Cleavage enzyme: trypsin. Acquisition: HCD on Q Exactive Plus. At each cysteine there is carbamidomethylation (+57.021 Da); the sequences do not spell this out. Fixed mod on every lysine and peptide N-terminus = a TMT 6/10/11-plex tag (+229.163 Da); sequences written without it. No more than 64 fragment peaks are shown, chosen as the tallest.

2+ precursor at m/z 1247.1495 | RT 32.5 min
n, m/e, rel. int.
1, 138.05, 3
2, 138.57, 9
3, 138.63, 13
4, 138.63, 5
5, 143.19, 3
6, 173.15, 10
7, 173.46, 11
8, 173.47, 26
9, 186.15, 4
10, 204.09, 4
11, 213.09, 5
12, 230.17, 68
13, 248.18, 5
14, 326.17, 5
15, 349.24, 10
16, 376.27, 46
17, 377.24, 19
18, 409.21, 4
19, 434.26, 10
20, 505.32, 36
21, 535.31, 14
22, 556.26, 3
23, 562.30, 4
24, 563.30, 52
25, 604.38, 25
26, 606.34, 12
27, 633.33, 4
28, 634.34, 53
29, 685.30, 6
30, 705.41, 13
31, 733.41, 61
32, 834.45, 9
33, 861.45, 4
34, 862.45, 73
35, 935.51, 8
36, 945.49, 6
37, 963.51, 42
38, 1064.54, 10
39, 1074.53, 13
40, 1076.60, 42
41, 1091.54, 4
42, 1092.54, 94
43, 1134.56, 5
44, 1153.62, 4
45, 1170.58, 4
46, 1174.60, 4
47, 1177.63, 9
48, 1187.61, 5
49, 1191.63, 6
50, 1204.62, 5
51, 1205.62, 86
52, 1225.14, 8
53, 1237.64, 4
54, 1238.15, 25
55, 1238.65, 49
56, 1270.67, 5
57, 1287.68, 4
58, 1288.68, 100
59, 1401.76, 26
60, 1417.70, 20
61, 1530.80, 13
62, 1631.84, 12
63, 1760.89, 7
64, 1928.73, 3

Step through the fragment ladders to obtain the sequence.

The uncharged mass of the precursor at m/z 1247.1495 (2+) is 2492.284 Da.

y-ion series, C-terminus onward, starting at 19.018 (water plus a proton):
y1 376.27: +357.25 = K(+229.16)
y2 505.32: +129.05 = E
y3 604.38: +99.06 = V
y? 1076.60: +472.22 = a gap, left open
y? 1191.63: +115.03 = D
y? 1288.68: +97.05 = P
y? 1401.76: +113.08 = L/I
Delta (MH+ - last y): 1091.53 = a gap, left open

The b series goes from the N-terminus, and its starting value is a proton (1.007):
b1 377.24: +376.23 = F with the terminal +229.16
b2 434.26: +57.02 = G
b3 563.30: +129.04 = E
b4 634.34: +71.04 = A
b5 733.41: +99.07 = V
b6 862.45: +129.04 = E
b8 1092.54: +230.09 = a gap consistent with E + T, or M + V
b9 1205.62: +113.08 = L/I
b11 1417.70: +212.08 = a gap consistent with D + P
b13 1631.84: +214.14 = a gap consistent with L/I + T
b14 1760.89: +129.05 = E

Joining the ladders at b 1760.89 and y 604.38: 129.03 = E

Partial sequence: FGEAVE(230.09 Da)LPD(214.14 Da)EEVEK. L stands for leucine or isoleucine, which have the same mass.

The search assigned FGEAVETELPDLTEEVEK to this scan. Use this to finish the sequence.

TE weighs 230.090, for the gap of 230.09.
LT weighs 214.132, for the gap of 214.14.
The peptide's calculated mass is 2492.294 Da.

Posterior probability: 99%
Ions assigned: 1288.68 y9 | 1092.54 b8 | 1205.62 b9 | 862.45 b6 | 230.17 cleaved tag | 733.41 b5 | 634.34 b4 | 563.30 b3 | 1238.65 parent-NH3 2+ | 376.27 y1 | 1076.60 y7 | 505.32 y2 | 1401.76 y10 | 604.38 y3 | 1238.15 parent-H2O 2+ | 1417.70 b11 | 377.24 b1 | 535.31 a3 | 1074.53 b8-H2O | 705.41 a5 | 606.34 a4 | 1631.84 b13 | 434.26 b2 | 1064.54 a8 | 349.24 a1 | 1177.63 a9 | 834.45 a6 | 1760.89 b14 | 945.49 b7-H2O | 685.30 internal-PDLTEE | 1191.63 y8 | 326.17 internal-LPD | 1187.61 b9-H2O | 1270.67 y9-H2O | 213.09 internal-PD | 1174.60 y8-NH3 | 556.26 internal-PDLTE